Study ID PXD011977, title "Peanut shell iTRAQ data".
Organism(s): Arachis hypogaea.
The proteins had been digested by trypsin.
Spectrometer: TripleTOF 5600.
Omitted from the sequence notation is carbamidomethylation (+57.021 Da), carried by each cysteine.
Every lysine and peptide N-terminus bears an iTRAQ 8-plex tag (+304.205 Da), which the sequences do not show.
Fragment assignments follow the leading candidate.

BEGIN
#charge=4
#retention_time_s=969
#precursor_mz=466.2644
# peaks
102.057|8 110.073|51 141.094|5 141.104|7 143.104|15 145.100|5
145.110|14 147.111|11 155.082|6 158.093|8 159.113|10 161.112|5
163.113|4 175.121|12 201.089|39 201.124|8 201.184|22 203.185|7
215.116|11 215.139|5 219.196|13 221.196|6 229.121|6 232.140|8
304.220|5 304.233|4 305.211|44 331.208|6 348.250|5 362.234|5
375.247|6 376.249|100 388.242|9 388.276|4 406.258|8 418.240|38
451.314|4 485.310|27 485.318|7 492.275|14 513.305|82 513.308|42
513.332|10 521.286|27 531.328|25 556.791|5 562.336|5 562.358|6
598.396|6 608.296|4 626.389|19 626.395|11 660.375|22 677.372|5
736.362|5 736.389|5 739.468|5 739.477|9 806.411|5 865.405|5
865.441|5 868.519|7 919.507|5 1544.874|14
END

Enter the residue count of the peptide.
Number of residues: 11.

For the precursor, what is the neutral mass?
1861.028 Da; that is (m/z − 1.00728) times 4.

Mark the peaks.
  110.07 imm(H)
  201.09 y2-H2O
  305.21 intact tag
  348.25 a1
  376.25 b1
  485.32 a2
  492.28 b6^2
  513.31 b2
  556.79 b7^2
  598.40 a3
  626.40 b3
  677.37 internal-DEK
  739.48 b4
  868.52 b5
  1544.87 b8

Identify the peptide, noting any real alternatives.
AHILEDEKVEA
ID confidence: 99%
Alternative assignments: none close

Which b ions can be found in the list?
b1, b2, b3, b4, b5, b6, b7 and b8.